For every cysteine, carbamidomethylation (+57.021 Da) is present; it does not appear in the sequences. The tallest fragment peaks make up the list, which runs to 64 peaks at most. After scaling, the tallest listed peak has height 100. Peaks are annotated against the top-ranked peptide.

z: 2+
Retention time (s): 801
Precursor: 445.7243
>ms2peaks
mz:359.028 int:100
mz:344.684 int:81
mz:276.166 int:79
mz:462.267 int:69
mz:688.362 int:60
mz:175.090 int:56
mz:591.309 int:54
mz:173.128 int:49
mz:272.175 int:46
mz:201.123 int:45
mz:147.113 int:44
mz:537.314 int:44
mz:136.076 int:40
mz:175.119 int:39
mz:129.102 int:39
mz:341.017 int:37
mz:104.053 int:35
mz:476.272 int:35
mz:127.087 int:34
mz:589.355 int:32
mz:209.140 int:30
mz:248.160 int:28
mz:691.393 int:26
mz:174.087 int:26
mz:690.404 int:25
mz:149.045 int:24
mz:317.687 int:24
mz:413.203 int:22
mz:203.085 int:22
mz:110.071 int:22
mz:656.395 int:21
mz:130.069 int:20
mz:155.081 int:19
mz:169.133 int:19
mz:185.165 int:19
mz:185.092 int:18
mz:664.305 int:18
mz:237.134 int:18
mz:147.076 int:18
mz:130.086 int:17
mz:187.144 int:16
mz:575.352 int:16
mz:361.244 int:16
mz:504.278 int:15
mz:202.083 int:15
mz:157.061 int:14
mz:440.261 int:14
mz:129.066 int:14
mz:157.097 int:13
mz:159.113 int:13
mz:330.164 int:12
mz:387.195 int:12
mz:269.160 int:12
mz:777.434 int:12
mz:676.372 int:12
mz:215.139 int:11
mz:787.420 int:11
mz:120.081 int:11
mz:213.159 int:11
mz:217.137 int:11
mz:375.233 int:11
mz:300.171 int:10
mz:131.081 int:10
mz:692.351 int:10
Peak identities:
y1: 175.119
y2: 276.166
y4: 504.278
y5: 591.309
y6: 688.362
y6 2+: 344.684
b2: 203.085
a2: 175.090
internal-LDT: 330.164
internal-PSLD: 413.203
Imm-M: 104.053
Rank 1: MAPSLDTR
Confidence in the match: 0.98
Close rivals: -
Precursor mass error: +1.5 ppm | Cleavages seen: 5 of 7 | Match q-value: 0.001 | Cleavage: one end was not made by the enzyme

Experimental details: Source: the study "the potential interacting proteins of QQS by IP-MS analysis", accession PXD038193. The sample material stems from Arabidopsis thaliana. Experimental condition: material: anthers; time: flower stage 12-15; genotype: QQS overexpression (35S:QQS-Flag); extract: anti-FLAG immunoprecipitation. The digestion used trypsin. Tandem mass spectra were obtained on LTQ by means of HCD fragmentation.